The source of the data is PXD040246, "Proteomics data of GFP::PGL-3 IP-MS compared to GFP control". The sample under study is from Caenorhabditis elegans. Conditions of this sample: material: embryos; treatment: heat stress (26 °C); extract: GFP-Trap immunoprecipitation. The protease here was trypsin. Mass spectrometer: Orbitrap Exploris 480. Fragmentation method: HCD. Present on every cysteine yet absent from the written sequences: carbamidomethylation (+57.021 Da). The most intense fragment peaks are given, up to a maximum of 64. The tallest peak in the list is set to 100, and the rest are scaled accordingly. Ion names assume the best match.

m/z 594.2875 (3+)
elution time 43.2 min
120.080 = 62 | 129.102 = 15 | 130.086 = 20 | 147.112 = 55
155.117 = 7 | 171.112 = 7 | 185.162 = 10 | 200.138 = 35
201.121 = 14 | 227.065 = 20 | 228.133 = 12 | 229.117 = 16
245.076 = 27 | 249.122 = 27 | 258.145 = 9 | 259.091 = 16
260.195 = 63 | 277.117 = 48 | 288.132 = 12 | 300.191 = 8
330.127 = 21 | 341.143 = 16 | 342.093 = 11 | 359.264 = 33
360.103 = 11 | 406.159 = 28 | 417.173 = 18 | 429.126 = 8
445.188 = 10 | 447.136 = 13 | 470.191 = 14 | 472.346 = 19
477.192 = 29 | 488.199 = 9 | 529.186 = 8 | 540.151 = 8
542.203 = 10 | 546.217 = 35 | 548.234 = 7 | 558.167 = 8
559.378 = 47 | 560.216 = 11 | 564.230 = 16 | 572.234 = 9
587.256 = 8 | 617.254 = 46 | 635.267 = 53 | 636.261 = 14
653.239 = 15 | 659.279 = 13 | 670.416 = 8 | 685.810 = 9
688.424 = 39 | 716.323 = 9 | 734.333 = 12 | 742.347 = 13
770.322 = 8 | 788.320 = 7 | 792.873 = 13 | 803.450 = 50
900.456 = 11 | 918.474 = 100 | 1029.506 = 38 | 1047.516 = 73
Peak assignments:
120.080 → immonium F
129.102 → y1-H2O
130.086 → y1-NH3
147.112 → y1
171.112 → internal AV
201.121 → internal SL
227.065 → internal ED-H2O
229.117 → internal VE
245.076 → internal ED
249.122 → a2
258.145 → internal SAV
259.091 → internal EE
260.195 → y2
277.117 → b2
300.191 → internal SLV
330.127 → internal EEA
342.093 → internal EDD-H2O
359.264 → y3
360.103 → internal EDD
406.159 → b3
445.188 → internal DESL
447.136 → internal DDES
472.346 → y4
477.192 → b4
546.217 → b5-H2O
559.378 → y5
564.230 → b5
617.254 → b6-H2O
635.267 → b6
670.416 → y6-H2O
688.424 → y6
716.323 → b7-H2O
734.333 → b7
803.450 → y7
900.456 → y8-H2O
918.474 → y8
1029.506 → y9-H2O
1047.516 → y9
Rank 1: FEEASAVEDDESLVLK
Match confidence: confident, 99%
PTMs: none
Calculated monoisotopic mass: 1779.8414 Da
Bonds covered: 14 of 15
Source protein: Guanyl-specific ribonuclease pgl-3 (pgl-3, G5EBV6)
Taxon: Caenorhabditis elegans
Precursor neutral mass: 1779.841 Da